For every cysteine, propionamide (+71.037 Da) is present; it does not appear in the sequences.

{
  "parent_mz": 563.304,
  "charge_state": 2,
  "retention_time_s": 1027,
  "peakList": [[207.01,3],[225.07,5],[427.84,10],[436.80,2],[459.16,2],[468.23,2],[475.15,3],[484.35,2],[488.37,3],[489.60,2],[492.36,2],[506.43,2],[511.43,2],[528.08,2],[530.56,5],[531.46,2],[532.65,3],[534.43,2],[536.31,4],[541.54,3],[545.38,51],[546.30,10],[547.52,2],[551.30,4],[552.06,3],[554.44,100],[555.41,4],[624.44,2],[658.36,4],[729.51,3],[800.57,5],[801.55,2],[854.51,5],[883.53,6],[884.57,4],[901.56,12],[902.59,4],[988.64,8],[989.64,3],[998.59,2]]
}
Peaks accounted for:
mz,ion
488.37,y4
729.51,y7
800.57,y8
901.56,y9
988.64,y10
225.07,b2
468.23,b5
883.53,y9-H2O
554.44,parent-H2O²⁺
801.55,y8 13C
902.59,y9 13C
989.64,y10 13C
Leading candidate: HSTAAVALAER, probability 0.99
Calculated monoisotopic mass: 1124.5938 Da
Explained intensity: 52%
Bond coverage: 6 of 10
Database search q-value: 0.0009
Neutral mass: 1124.593 Da
Residues the ladder does not order: V6-A7, L8-R11

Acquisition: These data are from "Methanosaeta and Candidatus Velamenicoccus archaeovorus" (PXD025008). Sample conditions: run type: fraction series; organism: Methanosaeta and Candidatus Velamenicoccus archaeovorus (enrichment culture); material: cells; medium: methanogenic medium with limonene as carbon source; fraction: gel slice 02. Protease: trypsin. Recorded with CID fragmentation (instrument: LTQ Orbitrap Velos). Fragment m/z values are accurate only to about 0.5.